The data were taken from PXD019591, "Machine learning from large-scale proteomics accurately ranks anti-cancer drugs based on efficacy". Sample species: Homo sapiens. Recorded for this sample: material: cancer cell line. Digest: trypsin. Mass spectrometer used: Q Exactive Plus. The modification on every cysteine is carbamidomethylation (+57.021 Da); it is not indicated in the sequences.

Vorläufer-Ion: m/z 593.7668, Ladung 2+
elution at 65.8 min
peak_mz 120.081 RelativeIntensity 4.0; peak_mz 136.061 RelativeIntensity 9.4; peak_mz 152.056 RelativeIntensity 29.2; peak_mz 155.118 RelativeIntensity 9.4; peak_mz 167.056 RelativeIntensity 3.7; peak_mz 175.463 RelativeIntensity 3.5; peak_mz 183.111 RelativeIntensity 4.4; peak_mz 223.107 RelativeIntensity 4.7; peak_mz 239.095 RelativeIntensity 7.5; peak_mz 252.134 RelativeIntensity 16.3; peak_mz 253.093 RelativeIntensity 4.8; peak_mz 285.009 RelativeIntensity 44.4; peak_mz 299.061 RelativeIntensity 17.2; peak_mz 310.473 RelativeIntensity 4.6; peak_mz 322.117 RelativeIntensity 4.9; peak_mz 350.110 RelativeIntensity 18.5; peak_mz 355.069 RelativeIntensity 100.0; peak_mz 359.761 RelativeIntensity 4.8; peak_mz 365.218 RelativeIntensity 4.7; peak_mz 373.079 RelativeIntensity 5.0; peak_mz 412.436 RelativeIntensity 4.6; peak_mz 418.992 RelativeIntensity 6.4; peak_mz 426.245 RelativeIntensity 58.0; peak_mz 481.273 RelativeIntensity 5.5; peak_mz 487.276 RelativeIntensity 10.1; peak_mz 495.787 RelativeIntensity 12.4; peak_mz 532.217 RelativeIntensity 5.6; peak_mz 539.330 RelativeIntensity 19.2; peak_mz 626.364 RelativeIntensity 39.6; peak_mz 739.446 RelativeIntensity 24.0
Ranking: {"S(ph)LS(ph)LSLPGPR": "firm, 99%"}
Modifications: phosphorylation on S1 and phosphorylation on S3 | Mass error: -0.5 ppm | Cleavages seen: 4 of 9 | Taxon: Homo sapiens | Measured neutral mass: 1185.519 Da
Annotation:
y4: 426.245
y6: 626.364
y7: 739.446
y5: 539.330
b3-H3PO4: 350.110
int(PGP): 252.134
a2: 253.093
int(LPGP): 365.218
b2-H3PO4: 183.111